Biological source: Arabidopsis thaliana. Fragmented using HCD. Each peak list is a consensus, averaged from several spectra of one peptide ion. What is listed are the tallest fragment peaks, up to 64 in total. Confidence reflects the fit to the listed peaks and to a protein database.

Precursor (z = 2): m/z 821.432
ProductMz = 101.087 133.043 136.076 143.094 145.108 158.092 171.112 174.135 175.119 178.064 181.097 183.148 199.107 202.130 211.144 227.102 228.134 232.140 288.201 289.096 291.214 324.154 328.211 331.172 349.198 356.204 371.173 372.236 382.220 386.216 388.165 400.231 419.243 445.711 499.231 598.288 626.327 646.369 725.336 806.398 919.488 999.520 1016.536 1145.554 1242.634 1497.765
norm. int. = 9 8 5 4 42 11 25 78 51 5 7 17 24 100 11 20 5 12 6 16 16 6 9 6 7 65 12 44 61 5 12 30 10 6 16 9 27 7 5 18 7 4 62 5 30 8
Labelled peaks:
  133.043 immonium C(cam)
  145.108 intact tag
  158.092 y1-NH3
  171.112 PT-CO internal
  174.135 a1
  175.119 y1
  181.097 PT-H2O internal
  183.148 PL-CO internal
  199.107 PT internal
  202.130 b1
  211.144 PL internal
  227.102 PE internal
  228.134 QV internal
  288.201 y2
  289.096 C[Carbamidomethyl]Q internal
  324.154 PEP internal
  371.173 PLC[Carbamidomethyl] internal
  372.236 a3
  382.220 b3-H2O
  388.165 C[Carbamidomethyl]QV internal
  400.231 b3
  419.243 y3
  499.231 PLC[Carbamidomethyl]Q internal
  626.327 b5
  646.369 y5
  725.336 PEPLC[Carbamidomethyl]Q internal
  806.398 y6
  919.488 y7
  999.520 y8-NH3
  1016.536 y8
  1242.634 y10
Top candidate: [iTRAQ4plex]-GPTPEPLC[Carbamidomethyl]QVMLR
Estimated confidence: 99%
Formula: C68[13C]3H120N19[15N]O20S2
Bond coverage: 9 of 12
Protein: Probable lactoylglutathione lyase, chloroplastic (At1g67280, Q8W593)
Protein positions: 213-225
Species: Arabidopsis thaliana